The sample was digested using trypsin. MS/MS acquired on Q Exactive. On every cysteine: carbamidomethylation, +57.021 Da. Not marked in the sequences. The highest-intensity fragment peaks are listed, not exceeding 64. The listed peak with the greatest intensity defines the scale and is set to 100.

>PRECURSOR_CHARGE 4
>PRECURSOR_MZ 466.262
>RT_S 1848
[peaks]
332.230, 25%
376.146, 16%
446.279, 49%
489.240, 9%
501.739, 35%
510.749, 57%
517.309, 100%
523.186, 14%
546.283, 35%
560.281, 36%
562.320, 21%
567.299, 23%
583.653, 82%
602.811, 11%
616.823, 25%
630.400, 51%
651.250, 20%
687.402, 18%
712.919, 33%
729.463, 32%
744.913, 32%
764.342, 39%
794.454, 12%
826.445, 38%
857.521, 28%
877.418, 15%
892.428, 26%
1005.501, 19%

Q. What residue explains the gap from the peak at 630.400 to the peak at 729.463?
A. The difference is 99.063, which corresponds to valine (V), residue mass 99.068.

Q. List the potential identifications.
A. IPYDM[Oxidation]QLKQVLANGKK, 0.99

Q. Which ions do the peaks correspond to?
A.
y3+	332.23
y4+	446.28
b4+	489.24
y5+	517.31
internal-PYDM[Oxidation]	523.19
y15+++	583.65
b10++	616.82
y6+	630.40
internal-PYDM[Oxidation]Q	651.25
y12++	687.40
y13-CH4SO++	712.92
y7+	729.46
y13++	744.91
b6+	764.34
y14-CH4SO++	794.45
y14++	826.45
y8+	857.52
b7+	877.42
b8+	1005.50

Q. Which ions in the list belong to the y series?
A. y3, y4, y5, y6, y7, y8, y12, y13, y14 and y15.

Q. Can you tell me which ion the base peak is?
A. The annotation at m/z 517.309 is y5+, which stands for the last 5 residues (ANGKK), charge 1+.

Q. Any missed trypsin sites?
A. It contains 2, located after K8 and K15.

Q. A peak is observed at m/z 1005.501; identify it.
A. At m/z 1005.501: b8+, corresponding to the first 8 residues (IPYDMQLK), charge 1+.